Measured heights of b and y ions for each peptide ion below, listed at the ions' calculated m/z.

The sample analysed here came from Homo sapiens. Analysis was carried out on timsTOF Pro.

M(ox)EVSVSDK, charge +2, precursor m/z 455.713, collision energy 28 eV
BEGIN PEAKS
1. 262.140|44% (y2)
2. 277.085|44% (b2)
3. 349.172|100% (y3)
4. 376.154|64% (b3)
5. 448.240|73% (y4)
6. 535.272|48% (y5)
7. 634.341|63% (y6)
8. 763.383|34% (y7)
END PEAKS

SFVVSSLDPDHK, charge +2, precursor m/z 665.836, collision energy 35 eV
BEGIN PEAKS
1. 334.176|74% (b3)
2. 399.199|76% (y3)
3. 433.245|38% (b4)
4. 496.251|82% (y4)
5. 611.278|58% (y5)
6. 724.362|40% (y6)
7. 811.394|61% (y7)
8. 835.420|60% (b8)
9. 898.427|80% (y8)
10. 997.495|100% (y9)
11. 1096.563|34% (y10)
12. 1184.558|49% (b11)
END PEAKS

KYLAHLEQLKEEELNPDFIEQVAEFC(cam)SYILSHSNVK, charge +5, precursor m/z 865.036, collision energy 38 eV
BEGIN PEAKS
1. 492.269|81% (b8^2)
2. 574.309|88% (y10^2)
3. 584.315|50% (y5)
4. 613.346|38% (b5)
5. 671.347|53% (y6)
6. 726.430|84% (b6)
7. 727.858|100% (y12^2)
8. 784.431|26% (y7)
9. 792.380|47% (y13^2)
10. 806.422|73% (b13^2)
11. 827.898|76% (y14^2)
12. 855.472|59% (b7)
13. 877.433|65% (y15^2)
14. 897.515|45% (y8)
15. 919.986|91% (b15^2)
16. 941.462|52% (y16^2)
17. 968.512|19% (b16^2)
18. 983.531|46% (b8)
19. 1005.983|60% (y17^2)
20. 1026.026|74% (b17^2)
21. 1060.579|18% (y9)
22. 1062.525|58% (y18^2)
23. 1099.560|55% (b18^2)
24. 1147.611|46% (y10)
25. 1193.573|47% (y20^2)
26. 1284.653|6% (b21^2)
27. 1307.641|44% (y11)
END PEAKS

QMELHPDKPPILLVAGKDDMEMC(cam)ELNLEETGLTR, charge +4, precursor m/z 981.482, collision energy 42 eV
BEGIN PEAKS
1. 426.189|68% (b7^2)
2. 547.320|38% (y5)
3. 639.292|50% (b5)
4. 676.362|42% (y6)
5. 717.848|47% (y12^2)
6. 756.916|53% (b13^2)
7. 805.405|100% (y7)
8. 806.450|17% (b14^2)
9. 918.489|44% (y8)
10. 1032.532|48% (y9)
11. 1115.074|46% (b20^2)
12. 1120.995|48% (y19^2)
13. 1145.616|36% (y10)
14. 1156.514|19% (y20^2)
15. 1179.595|75% (b21^2)
16. 1274.659|60% (y11)
17. 1559.758|60% (b27^2)
END PEAKS

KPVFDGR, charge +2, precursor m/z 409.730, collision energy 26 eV
BEGIN PEAKS
1. 232.140|59% (y2)
2. 325.223|62% (b3)
3. 494.236|100% (y4)
4. 593.304|90% (y5)
5. 690.357|59% (y6)
END PEAKS

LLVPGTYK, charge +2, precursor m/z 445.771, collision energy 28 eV
BEGIN PEAKS
1. 411.224|83% (y3)
2. 468.245|44% (y4)
3. 565.298|100% (y5)
4. 664.366|84% (y6)
5. 777.451|75% (y7)
END PEAKS

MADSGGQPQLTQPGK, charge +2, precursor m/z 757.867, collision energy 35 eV
BEGIN PEAKS
1. 204.134|44% (y2)
2. 301.187|39% (y3)
3. 318.112|8% (b3)
4. 405.144|5% (b4)
5. 429.246|23% (y4)
6. 519.187|25% (b6)
7. 530.293|30% (y5)
8. 643.377|34% (y6)
9. 647.245|33% (b7)
10. 744.298|10% (b8)
11. 771.436|15% (y7)
12. 868.489|100% (y8)
13. 872.357|23% (b9)
14. 996.547|7% (y9)
15. 1053.569|15% (y10)
16. 1086.488|11% (b11)
17. 1110.590|12% (y11)
18. 1197.622|10% (y12)
19. 1214.547|15% (b12)
20. 1311.600|15% (b13)
21. 1312.649|7% (y13)
22. 1383.686|9% (y14)
END PEAKS